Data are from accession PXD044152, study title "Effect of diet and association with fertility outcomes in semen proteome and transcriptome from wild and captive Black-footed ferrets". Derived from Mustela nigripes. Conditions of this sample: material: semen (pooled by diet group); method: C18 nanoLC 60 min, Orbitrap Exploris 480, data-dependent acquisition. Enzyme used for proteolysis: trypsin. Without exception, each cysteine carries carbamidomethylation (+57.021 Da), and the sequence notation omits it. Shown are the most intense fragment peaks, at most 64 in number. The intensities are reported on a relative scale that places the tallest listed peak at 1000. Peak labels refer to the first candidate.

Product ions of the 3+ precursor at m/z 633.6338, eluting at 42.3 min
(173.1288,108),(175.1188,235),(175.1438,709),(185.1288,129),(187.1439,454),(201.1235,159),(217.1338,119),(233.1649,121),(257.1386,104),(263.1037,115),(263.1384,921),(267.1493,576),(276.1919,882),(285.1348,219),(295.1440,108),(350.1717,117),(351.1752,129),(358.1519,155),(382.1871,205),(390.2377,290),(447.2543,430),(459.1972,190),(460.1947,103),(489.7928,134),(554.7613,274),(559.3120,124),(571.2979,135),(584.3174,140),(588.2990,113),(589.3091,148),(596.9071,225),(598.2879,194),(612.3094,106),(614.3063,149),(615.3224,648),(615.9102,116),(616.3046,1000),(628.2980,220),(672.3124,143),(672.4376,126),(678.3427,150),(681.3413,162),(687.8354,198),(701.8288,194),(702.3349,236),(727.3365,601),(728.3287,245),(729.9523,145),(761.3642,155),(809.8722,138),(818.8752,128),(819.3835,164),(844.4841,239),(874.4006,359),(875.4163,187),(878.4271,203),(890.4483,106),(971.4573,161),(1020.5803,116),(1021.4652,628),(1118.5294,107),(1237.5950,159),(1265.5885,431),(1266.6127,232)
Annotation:
263.1384  y2
350.1717  y3
878.4271  y7
295.1440  b2
681.3413  b5
1021.4652  b8
1118.5294  b9
1265.5885  b10
701.8288  b11^2
818.8752  b13^2
382.1871  y6-18^2
761.3642  b6-17
809.8722  b13-18^2
267.1493  a2
1237.5950  a10
702.3349  b11^2 13C
819.3835  b13^2 13C
Top hit: FFTREPQDPFHFSPF [99%]
PTMs: none
Monoisotopic mass: 1897.8788 Da
Precursor mass error: +0.4 ppm
Intensity explained: 29%
Neutral mass: 1897.880 Da